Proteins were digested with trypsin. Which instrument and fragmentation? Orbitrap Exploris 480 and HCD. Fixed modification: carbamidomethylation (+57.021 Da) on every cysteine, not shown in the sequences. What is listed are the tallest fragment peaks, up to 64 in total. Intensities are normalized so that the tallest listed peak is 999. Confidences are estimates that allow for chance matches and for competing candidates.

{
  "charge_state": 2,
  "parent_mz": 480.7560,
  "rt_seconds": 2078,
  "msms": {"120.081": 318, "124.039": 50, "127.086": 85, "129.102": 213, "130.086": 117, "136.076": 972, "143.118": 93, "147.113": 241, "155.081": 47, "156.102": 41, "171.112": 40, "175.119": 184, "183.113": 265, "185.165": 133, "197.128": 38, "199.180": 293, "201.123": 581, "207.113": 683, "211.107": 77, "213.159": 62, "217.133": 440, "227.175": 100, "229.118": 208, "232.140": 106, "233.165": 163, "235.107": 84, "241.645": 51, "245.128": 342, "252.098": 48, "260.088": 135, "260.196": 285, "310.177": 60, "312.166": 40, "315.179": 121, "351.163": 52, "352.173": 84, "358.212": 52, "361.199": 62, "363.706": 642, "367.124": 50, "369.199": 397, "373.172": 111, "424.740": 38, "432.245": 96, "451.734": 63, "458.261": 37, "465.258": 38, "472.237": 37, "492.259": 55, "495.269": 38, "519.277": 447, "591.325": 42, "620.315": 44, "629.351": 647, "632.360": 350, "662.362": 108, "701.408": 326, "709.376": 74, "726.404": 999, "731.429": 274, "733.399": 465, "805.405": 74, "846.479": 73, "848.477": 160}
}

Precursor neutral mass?
959.497 Da, obtained as 2 × (m/z − 1.00728).

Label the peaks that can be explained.
  726.40 y6+
  136.08 Imm-Y
  207.11 a2+
  629.35 y5+
  363.71 y6++
  217.13 internal PF-CO
  369.20 y3+
  245.13 internal PF
  120.08 Imm-F
  175.12 y1+
  315.18 y5++
  232.14 y2+
  235.11 b2+
  352.17 y3-NH3+
  709.38 y6-NH3+
  358.21 internal PFI
  241.65 y4++
  495.27 internal PFIH
  465.26 y4-NH3+

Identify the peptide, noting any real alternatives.
AYPFIHGR, 99%

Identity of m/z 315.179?
The signal at m/z 315.179 corresponds to y5++, namely the last 5 residues (FIHGR), charge 2+.

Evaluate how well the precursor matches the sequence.
theoretical_mz=480.7561; error=-0.3 ppm.

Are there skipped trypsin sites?
None present.

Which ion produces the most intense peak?
The peak at m/z 726.404 belongs to y6+, i.e. the last 6 residues (PFIHGR), charge 1+.